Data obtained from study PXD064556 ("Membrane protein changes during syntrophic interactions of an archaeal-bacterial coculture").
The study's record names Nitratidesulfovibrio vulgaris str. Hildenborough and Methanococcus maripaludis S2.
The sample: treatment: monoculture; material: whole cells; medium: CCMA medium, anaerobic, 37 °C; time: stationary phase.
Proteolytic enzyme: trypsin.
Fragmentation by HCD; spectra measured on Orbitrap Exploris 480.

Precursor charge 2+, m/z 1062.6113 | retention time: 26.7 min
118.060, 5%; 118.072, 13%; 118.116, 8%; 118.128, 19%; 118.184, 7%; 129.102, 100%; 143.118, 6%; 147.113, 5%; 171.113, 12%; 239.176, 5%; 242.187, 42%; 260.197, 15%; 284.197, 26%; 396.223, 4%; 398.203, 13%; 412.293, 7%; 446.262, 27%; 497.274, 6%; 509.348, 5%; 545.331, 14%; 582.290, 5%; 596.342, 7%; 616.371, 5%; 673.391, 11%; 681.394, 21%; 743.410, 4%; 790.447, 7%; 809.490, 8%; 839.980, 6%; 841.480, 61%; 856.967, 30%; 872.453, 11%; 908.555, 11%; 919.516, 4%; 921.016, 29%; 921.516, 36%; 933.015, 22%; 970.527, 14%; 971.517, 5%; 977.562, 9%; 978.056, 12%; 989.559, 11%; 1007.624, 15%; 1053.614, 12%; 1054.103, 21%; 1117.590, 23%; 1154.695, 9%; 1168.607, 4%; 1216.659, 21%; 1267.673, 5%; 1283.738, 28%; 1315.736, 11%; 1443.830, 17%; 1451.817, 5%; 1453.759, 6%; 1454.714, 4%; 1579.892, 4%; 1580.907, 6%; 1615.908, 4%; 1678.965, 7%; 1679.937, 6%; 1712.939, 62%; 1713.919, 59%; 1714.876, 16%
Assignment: GIIKPGDKVVFEPAGAVGEIK [0.99]
Modifications: none; Chemical formula: C98H162N24O28; Precursor mass error: +4.2 ppm; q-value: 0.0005; Source protein: Elongation factor 1-alpha (tuf, Q6LXI1); Taxon: Methanococcus maripaludis; Observed mass: 2123.208 Da; Cleavage: one end was not made by the enzyme
Peak assignments: 129.102 -> y1-18 | 143.118 -> a2 | 147.113 -> y1 | 171.113 -> b2 | 242.187 -> y2-18 | 260.197 -> y2 | 284.197 -> b3 | 396.223 -> internal PAGAV | 398.203 -> internal KPGD | 412.293 -> b4 | 446.262 -> y4 | 497.274 -> internal PGDKV | 509.348 -> b5 | 545.331 -> y5 | 596.342 -> internal PGDKVV | 616.371 -> y6 | 673.391 -> y7 | 681.394 -> b7 | 790.447 -> b16^2 | 809.490 -> b8 | 839.980 -> b17^2 | 841.480 -> y9 | 856.967 -> y17^2 | 908.555 -> b9 | 921.016 -> y18^2 | 921.516 -> y18^2 M+1 | 933.015 -> b19^2 | 970.527 -> y10 | 977.562 -> y19^2 | 978.056 -> y19^2 M+1 | 989.559 -> b20^2 | 1007.624 -> b10 | 1053.614 -> parent-18^2 | 1054.103 -> parent-17^2 | 1117.590 -> y11 | 1154.695 -> b11 | 1216.659 -> y12 | 1283.738 -> b12 | 1315.736 -> y13 | 1443.830 -> y14 | 1451.817 -> b14 | 1579.892 -> b16 | 1580.907 -> b16 M+1 | 1678.965 -> b17 | 1712.939 -> y17